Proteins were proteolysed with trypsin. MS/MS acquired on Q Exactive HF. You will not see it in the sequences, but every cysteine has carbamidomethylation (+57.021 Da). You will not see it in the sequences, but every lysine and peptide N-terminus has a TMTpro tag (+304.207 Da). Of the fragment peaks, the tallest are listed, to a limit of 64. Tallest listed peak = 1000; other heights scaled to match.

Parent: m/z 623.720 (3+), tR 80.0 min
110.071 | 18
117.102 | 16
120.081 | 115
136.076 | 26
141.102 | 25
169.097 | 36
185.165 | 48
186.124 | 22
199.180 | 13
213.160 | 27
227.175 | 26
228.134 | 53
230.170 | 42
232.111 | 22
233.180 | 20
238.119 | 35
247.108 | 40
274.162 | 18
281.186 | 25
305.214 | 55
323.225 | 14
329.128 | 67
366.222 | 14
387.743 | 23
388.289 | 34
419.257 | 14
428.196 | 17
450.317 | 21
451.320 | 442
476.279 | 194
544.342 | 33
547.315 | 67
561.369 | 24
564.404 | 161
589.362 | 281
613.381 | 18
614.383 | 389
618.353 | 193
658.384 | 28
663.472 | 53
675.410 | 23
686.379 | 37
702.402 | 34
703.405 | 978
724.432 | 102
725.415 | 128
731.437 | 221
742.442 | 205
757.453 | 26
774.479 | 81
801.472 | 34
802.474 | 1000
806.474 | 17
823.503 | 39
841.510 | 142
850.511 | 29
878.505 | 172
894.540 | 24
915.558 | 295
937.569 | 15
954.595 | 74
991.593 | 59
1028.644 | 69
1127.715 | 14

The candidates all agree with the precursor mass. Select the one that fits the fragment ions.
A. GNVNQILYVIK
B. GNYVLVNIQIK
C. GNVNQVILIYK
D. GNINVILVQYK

It is D, GNINVILVQYK. Matched b and y ion counts: 4 for A, 3 for B, 3 for C and 12 for D.

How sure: almost certain
Fragment annotation:
* 136.076 = imm Y
* 185.165 = int VI-CO
* 199.180 = int IL-CO
* 213.160 = int VI
* 227.175 = int IL
* 228.134 = int NI
* 305.214 = cleaved tag
* 451.320 = y1+
* 476.279 = b2+
* 561.369 = a3+
* 589.362 = b3+
* 614.383 = y2+
* 675.410 = a4+
* 686.379 = b4-NH3+
* 703.405 = b4+
* 724.432 = y3-H2O+
* 725.415 = y3-NH3+
* 742.442 = y3+
* 774.479 = a5+
* 802.474 = b5+
* 823.503 = y4-H2O+
* 841.510 = y4+
* 915.558 = b6+
* 937.569 = y5-NH3+
* 954.595 = y5+
* 1028.644 = b7+
* 1127.715 = b8+